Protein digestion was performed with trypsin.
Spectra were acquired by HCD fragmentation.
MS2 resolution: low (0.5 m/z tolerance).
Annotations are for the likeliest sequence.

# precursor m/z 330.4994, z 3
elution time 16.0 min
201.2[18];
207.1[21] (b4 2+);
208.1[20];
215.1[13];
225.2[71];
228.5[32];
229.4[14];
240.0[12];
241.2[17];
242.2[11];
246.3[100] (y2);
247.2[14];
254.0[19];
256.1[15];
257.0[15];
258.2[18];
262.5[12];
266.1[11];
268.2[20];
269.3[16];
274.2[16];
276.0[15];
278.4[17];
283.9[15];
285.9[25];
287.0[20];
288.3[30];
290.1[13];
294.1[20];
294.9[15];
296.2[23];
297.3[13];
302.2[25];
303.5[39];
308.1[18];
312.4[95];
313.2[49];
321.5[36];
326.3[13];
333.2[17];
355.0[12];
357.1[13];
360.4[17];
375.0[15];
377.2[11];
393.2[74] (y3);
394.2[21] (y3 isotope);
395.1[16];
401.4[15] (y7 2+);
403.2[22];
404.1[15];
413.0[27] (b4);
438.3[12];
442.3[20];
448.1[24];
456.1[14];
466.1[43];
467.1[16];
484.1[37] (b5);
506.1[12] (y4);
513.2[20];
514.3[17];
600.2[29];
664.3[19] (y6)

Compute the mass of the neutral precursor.
Subtract 1.00728 from the m/z and multiply the result by 3: 988.476 Da.

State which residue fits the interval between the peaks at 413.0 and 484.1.
The spacing of 71.1 matches alanine (A), whose residue mass is 71.0.

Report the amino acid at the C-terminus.
Arginine, symbol R.

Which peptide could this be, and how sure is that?
1. TSHSAIM(+15.99)AR | almost certain

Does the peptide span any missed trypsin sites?
Missed cleavages: none.